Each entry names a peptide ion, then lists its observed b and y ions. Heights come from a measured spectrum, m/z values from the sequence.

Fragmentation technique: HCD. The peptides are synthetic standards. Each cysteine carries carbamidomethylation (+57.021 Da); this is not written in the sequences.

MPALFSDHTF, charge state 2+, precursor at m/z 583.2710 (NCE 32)
<pre>
166.086, 100% = y1
229.101, 29% = b2
267.134, 38% = y2
300.138, 94% = b3
404.193, 36% = y3
413.222, 17% = b4
450.208, 15% = b8++
500.731, 7% = b9++
517.751, 94% = y9++
519.220, 11% = y4
606.252, 42% = y5
753.320, 93% = y6
762.349, 17% = b7
866.404, 83% = y7
937.441, 92% = y8
1034.494, 81% = y9
</pre>

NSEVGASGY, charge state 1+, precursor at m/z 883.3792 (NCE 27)
<pre>
182.081, 8% = y1
202.082, 70% = b2
239.103, 9% = y2
326.135, 32% = y3
331.125, 100% = b3
397.172, 8% = y4
430.193, 42% = b4
454.193, 37% = y5
487.215, 21% = b5
553.262, 52% = y6
558.252, 34% = b6
645.284, 17% = b7
682.304, 6% = y7
702.305, 7% = b8
769.336, 2% = y8
</pre>

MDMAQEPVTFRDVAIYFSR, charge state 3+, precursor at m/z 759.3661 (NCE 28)
<pre>
175.119, 6% = y1
247.075, 34% = b2
378.115, 19% = b3
449.152, 8% = b4
577.211, 5% = b5
637.338, 5% = y10++
687.862, 9% = y11++
706.253, 5% = b6
737.396, 4% = y12++
756.404, 5% = y6
785.922, 100% = y13++
850.444, 62% = y14++
914.473, 79% = y15++
949.992, 65% = y16++
1015.512, 36% = y17++
1073.025, 27% = y18++
</pre>

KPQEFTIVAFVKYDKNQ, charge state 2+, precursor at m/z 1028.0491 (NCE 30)
<pre>
147.076, 10% = y1
226.155, 65% = b2
261.119, 41% = y2
354.214, 33% = b3
389.214, 92% = y3
472.266, 7% = b8++
483.256, 37% = b4
504.241, 71% = y4
507.785, 8% = b9++
630.325, 50% = b5
667.305, 71% = y5
731.372, 41% = b6
776.432, 20% = b13++
795.400, 100% = y6
833.946, 44% = b14++
844.456, 75% = b7
851.446, 6% = y14++
894.468, 41% = y7
897.993, 88% = b15++
943.525, 74% = b8
955.015, 60% = b16++
964.002, 73% = y16++
1014.562, 61% = b9
1041.536, 43% = y8
1112.573, 63% = y9
1161.630, 55% = b10
1211.642, 60% = y10
1260.699, 70% = b11
1324.726, 22% = y11
1388.794, 15% = b12
1425.774, 30% = y12
1551.857, 13% = b13
1572.842, 17% = y13
1666.884, 14% = b14
1701.885, 10% = y14
</pre>

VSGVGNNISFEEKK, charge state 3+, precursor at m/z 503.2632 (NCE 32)
<pre>
147.113, 9% = y1
187.108, 22% = b2
244.129, 8% = b3
275.208, 18% = y2
340.684, 1% = y5++
343.198, 1% = b4
384.200, 2% = y6++
404.250, 10% = y3
497.764, 2% = y8++
514.262, 4% = b6
533.293, 11% = y4
554.785, 4% = y9++
583.296, 36% = y10++
628.305, 11% = b7
632.830, 12% = y11++
661.341, 26% = y12++
680.361, 20% = y5
704.857, 41% = y13++
767.393, 100% = y6
880.477, 22% = y7
994.520, 17% = y8
1108.563, 7% = y9
1165.585, 27% = y10
</pre>

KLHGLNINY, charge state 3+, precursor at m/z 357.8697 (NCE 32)
<pre>
182.081, 96% = y1
242.186, 13% = b2
275.179, 16% = b5++
332.200, 87% = b6++
379.245, 25% = b3
388.742, 16% = b7++
436.267, 20% = b4
549.351, 50% = b5
663.394, 100% = b6
776.478, 8% = b7
</pre>

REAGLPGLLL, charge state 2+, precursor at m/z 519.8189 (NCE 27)
<pre>
132.102, 45% = y1
245.186, 44% = y2
397.730, 26% = b8++
454.272, 19% = b9++
512.344, 8% = y5
527.294, 25% = b5
681.368, 32% = b7
794.452, 100% = b8
907.536, 23% = b9
</pre>

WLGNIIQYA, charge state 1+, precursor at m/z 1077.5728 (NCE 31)
<pre>
253.118, 8% = y2
300.171, 84% = b2
357.192, 26% = b3
471.235, 95% = b4
584.319, 100% = b5
607.345, 4% = y5
697.403, 23% = b6
825.462, 12% = b7
988.525, 5% = b8
</pre>

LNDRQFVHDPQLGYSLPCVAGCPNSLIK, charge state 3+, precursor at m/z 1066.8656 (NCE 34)
<pre>
147.113, 7% = y1
228.134, 2% = b2
260.197, 7% = y2
373.281, 3% = y3
460.313, 5% = y4
499.262, 7% = b4
505.762, 8% = b8++
563.275, 61% = b9++
611.802, 12% = b10++
627.321, 5% = b5
658.328, 9% = y12++
671.409, 43% = y6
675.831, 53% = b11++
732.373, 18% = b12++
760.884, 26% = b13++
774.389, 12% = b6
831.439, 9% = y7
842.416, 12% = b14++
868.429, 4% = y16++
873.458, 34% = b7
885.932, 11% = b15++
888.461, 20% = y8
942.474, 8% = b16++
959.498, 22% = y9
1010.517, 25% = b8
1058.566, 9% = y10
1071.015, 2% = b18++
1125.544, 100% = b9
1218.597, 7% = y11
1222.596, 2% = b10
1315.650, 52% = y12
1350.655, 4% = b11
1350.667, 4% = y24++
1428.718, 5% = y25++
1428.734, 5% = y13
1515.766, 5% = y14
1735.851, 3% = y16
1883.940, 2% = b16
</pre>